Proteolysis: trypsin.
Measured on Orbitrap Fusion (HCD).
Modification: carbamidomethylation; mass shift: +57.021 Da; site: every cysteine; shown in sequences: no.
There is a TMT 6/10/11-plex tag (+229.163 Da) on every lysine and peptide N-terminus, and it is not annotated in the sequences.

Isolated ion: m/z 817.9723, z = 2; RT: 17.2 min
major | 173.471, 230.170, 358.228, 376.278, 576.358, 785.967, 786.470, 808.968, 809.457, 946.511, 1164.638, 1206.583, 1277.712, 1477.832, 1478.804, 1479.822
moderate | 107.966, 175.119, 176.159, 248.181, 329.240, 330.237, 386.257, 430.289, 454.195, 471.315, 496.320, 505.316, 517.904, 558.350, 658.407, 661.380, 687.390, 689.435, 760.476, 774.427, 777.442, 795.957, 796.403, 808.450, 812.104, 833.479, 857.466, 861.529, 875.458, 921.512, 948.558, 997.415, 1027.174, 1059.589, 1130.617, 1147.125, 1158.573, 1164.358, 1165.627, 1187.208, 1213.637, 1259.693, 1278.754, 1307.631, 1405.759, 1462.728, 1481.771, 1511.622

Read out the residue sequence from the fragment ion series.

At charge 2+, a precursor m/z of 817.9723 gives a neutral mass of 1633.930 Da.

Take water plus a proton (19.018) as the start and read the y series from the C-terminus:
y1 376.278: +357.260 = K(+229.16)
y2 505.316: +129.038 = E
y3 576.358: +71.042 = A
y4 689.435: +113.077 = L/I
y5 760.476: +71.041 = A
y6 861.529: +101.053 = T
y7 948.558: +87.029 = S
y9 1164.638: +216.080 = a gap that could be D + T, or E + S
y10 1277.712: +113.074 = L/I
MH+ - last y ion: 357.23 = Q with the terminal +229.16

b ladder, read from the N-terminal end, beginning with a proton (1.007):
b1 358.228: +357.221 = Q with the terminal +229.16
b2 471.315: +113.087 = L/I
b3 558.350: +87.035 = S
b4 687.390: +129.040 = E
b5 774.427: +87.037 = S
b6 875.458: +101.031 = T
b7 946.511: +71.053 = A
b8 1059.589: +113.078 = L/I
b9 1130.617: +71.028 = A
What remains between the final b ion and the whole peptide (MH+, less water)? 486.31 = a gap that could be E + K(+229.16)

The peptide QISESTAIAEK is the match, with a theoretical mass of 1633.929 Da. Caveat: nothing in these steps tells L from I.

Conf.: very strong
Ion assignments: 230.170 = whole tag | 330.237 = a(1) | 358.228 = b(1) | 376.278 = y(1) | 471.315 = b(2) | 505.316 = y(2) | 558.350 = b(3) | 576.358 = y(3) | 687.390 = b(4) | 689.435 = y(4) | 760.476 = y(5) | 774.427 = b(5) | 808.968 = precursor-18^2 | 809.457 = precursor-17^2 | 857.466 = b(6)-18 | 861.529 = y(6) | 875.458 = b(6) | 946.511 = b(7) | 948.558 = y(7) | 1059.589 = b(8) | 1130.617 = b(9) | 1164.638 = y(9) | 1259.693 = b(10) | 1277.712 = y(10)